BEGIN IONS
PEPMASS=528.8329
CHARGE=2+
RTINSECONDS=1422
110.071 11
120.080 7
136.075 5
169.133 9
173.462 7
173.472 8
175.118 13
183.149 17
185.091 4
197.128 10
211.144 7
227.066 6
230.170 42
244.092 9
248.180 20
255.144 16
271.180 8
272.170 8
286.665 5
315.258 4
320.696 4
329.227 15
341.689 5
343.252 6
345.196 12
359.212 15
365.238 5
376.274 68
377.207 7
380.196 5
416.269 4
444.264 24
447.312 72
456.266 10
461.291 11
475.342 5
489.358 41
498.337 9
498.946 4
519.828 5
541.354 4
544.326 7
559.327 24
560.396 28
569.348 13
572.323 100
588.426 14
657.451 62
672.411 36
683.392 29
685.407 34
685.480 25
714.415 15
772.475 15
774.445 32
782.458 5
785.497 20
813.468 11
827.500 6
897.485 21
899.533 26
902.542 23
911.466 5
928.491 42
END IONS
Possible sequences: {"(tmt)-LSEIIPR": "very likely, 90%"}
Calculated monoisotopic mass: 1055.6542 Da
Precursor error: -2.8 ppm
Matched intensity: 17%
Bond coverage: 5 of 6
Protein match: Uncharacterized protein (CTHT_0006260, G0RYD1)
Residues: 166-172
Taxon: Chaetomium thermophilum
Measured neutral mass: 1055.651 Da
Stretches of unproven order: S2-E3
Fragment assignments: 175.12: y1, 272.17: y2, 498.34: y4, 714.42: y6, 343.25: b1, 559.33: b3, 672.41: b4, 785.50: b5, 255.14: y2-NH3, 315.26: a1, 519.83: parent-H2O²⁺, 230.17: whole tag
Probably co-isolated: (tmt)-DVQIQDPLAK(tmt) (3+, m/z 528.98): 376.27: y1, 444.26: b2, 447.31: y2, 560.40: y3, 572.32: b3, 657.45: y4, 685.41: b4, 772.48: y5, 813.47: b5, 928.49: b6

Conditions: Sample: Thermochaetoides thermophila. Experimental condition: strain: CGMCC 3.17990; material: mycelium; medium: CCM medium; time: 3 days growth; temperature: 30, 50 and 55 °C mixed in one TMT set; fraction: 16. The proteins were cleaved with trypsin. Tandem mass spectra were obtained on Q Exactive Plus by means of HCD fragmentation.